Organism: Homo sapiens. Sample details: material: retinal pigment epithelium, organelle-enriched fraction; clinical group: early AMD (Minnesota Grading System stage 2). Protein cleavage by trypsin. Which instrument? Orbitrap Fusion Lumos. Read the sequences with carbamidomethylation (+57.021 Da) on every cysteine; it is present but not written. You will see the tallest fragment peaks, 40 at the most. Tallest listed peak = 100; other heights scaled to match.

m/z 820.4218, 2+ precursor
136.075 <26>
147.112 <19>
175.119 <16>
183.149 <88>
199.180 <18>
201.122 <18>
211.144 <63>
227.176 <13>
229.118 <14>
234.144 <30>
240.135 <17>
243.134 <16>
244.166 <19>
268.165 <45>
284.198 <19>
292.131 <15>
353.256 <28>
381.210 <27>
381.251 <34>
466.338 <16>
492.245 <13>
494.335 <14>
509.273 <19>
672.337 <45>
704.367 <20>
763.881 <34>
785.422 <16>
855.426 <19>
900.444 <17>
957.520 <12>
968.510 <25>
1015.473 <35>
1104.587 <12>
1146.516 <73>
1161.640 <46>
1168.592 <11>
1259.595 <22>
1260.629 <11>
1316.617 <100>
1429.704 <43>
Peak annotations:
y1 +K	147.112
y2 +S	234.144
y3 +F	381.210
y4 +Q	509.273
y5 +Y	672.337
y6 +I	785.422
y7 +D	900.444
y8 +D	1015.473
y9 +M	1146.516
y10 +L	1259.595
y11 +G	1316.617
y12 +L	1429.704
y13^2+ +P	763.881
b2 +LP	211.144
b4 +LG	381.251
b5 +L	494.335
b8 +MDD	855.426
b9 +I	968.510
y4-NH3	492.245
a2	183.149
a4	353.256
a5	466.338
int(DI-CO)	201.122
int(DI)	229.118
int(PLG)	268.165
int(LGL)	284.198
int(YQ)	292.131
Imm-Y	136.075
Leading candidate: LPLGLMDDIYQFSK
Conf.: high, 99%
Mods: none; Monoisotopic mass: 1638.8327 Da; Share of listed intensity explained: 81%; Bonds covered: 13 of 13; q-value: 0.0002; Species: Homo sapiens; Observed mass: 1638.829 Da; Specificity: one end was not made by the enzyme; Residues the ladder does not order: none